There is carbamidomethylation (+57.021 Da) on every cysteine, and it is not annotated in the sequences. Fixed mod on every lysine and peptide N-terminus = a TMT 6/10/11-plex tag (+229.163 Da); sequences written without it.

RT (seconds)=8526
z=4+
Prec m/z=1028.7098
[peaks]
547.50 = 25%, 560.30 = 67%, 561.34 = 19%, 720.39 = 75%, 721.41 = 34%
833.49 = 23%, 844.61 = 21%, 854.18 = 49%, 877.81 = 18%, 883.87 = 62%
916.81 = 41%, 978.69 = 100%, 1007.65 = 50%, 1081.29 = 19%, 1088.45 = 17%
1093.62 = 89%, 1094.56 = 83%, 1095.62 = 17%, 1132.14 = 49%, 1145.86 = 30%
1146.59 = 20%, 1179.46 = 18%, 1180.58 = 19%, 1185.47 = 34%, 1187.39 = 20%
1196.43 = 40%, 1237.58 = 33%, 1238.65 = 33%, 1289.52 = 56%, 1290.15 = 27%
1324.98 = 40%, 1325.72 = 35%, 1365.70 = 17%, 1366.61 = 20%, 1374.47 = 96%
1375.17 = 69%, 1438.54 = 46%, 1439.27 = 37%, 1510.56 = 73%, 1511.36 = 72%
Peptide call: EPVTTPCGHNFCGSCLNETWAVQGSPYLCPQCR
Estimated confidence: 0.90
Elemental formula: C171[13C]4H264N49[15N]O55S5
Calculated mass: 4110.8106 Da
Mass error: -0.1 ppm
Explained intensity: 47%
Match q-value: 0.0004
Interpreted peaks: 1374.47 = b22^2; 1093.62 = y8; 720.39 = y5; 1510.56 = b25^2; 560.30 = y4; 1289.52 = b20^2; 1438.54 = b23^2; 1196.43 = b19^2; 1324.98 = b21^2; 721.41 = y5+i; 1237.58 = y10; 1145.86 = b18^2; 547.50 = y8^2; 833.49 = y6; 561.34 = y4+i; 1081.29 = b17^2 or y18-H2O^2; 1180.58 = y9; 1365.70 = y11

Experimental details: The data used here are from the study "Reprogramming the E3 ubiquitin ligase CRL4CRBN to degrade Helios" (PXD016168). Sample origin: Homo sapiens. The sample: run type: fraction series; strain: Jurkat; material: cells; health: T-cell acute lymphoblastic leukemia cell line; time: 4 hours; tmt channels: vehicle (DMSO) x3, ALV1 1 µM, ALV2 1 µM; fraction: 12. The digest was prepared with trypsin. MS instrument: Orbitrap Fusion Lumos | fragmentation: CID. MS2 resolution: low (0.5 m/z tolerance).